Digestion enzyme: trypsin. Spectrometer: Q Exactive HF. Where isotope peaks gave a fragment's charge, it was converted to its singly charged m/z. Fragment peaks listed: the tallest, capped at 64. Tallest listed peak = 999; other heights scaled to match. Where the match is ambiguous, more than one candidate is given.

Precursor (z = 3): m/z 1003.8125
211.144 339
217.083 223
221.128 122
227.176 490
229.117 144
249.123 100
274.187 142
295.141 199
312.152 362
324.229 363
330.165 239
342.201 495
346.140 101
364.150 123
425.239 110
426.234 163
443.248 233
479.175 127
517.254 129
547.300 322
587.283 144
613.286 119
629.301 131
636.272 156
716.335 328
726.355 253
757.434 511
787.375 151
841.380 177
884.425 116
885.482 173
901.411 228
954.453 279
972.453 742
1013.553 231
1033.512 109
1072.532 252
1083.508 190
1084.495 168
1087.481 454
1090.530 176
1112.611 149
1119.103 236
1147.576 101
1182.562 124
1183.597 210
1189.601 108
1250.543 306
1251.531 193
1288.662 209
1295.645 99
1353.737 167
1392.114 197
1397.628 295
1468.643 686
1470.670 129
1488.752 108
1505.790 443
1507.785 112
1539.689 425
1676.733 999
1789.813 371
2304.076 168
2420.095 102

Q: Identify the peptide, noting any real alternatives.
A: ILDTFDSVETVIHAAFYDANASYYQR, probability 99%

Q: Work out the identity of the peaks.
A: internal DT (217.083), internal TF-CO (221.128), b2 (227.176), internal LD (229.117), internal TF (249.123), internal LDT-H2O (312.152), internal LDT (330.165), b3 (342.201), internal DTF-H2O (346.140), internal DTF (364.150), b4-H2O (425.239), b4 (443.248), internal DTFD (479.175), y4 (629.301), y5 (716.335), y6 (787.375), y7 (901.411), y8-H2O (954.453), y8 (972.453), y9 (1087.481), b22-NH3++ (1182.562), y10 (1250.543), y24++ (1392.114), y11 (1397.628), y12 (1468.643), y13 (1539.689), y14 (1676.733), y15 (1789.813), y21 (2420.095)

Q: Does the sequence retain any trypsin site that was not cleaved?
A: No, none.

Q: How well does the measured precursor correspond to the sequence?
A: Calculation gives m/z 1003.8137, hence an error of -1.2 ppm.

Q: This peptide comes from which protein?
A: PCI domain-containing protein (VDGE_02329, A0A444RL32), residues 165 to 190 (not unique: other genes encoding it, 1).

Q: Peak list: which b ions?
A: b2, b3 and b4.